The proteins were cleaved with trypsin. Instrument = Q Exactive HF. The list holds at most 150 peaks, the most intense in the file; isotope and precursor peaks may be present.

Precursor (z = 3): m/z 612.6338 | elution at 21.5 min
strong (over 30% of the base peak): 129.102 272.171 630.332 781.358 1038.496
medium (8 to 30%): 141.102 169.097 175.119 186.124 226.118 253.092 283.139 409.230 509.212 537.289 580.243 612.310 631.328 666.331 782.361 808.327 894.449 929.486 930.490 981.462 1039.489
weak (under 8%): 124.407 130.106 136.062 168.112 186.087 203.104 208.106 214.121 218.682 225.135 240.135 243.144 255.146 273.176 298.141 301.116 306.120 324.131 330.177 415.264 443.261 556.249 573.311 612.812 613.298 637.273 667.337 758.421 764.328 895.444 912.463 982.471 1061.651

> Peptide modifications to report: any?
No, there is none to report.

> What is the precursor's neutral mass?
1834.880 Da, the result of (m/z minus 1.00728) times 3.

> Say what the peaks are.
y1 at 175.119, b2 at 253.092, int DAN at 301.116, b3-H2O at 306.120, b3 at 324.131, b5 at 509.212, y5 at 573.311, b6 at 580.243, y6 at 630.332, b7 at 637.273, y7 at 758.421, b9 at 808.327, y9-NH3 at 912.463, y9 at 929.486, y9 iso1 at 930.490

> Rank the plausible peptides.
HDANAAGNGVGNKGNANVR
Assignment confidence: 0.99
Close rivals: none

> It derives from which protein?
Hydrophobin (ALT_6773, A0AAN5YI07, Aspergillus lentulus), residues 22 to 40.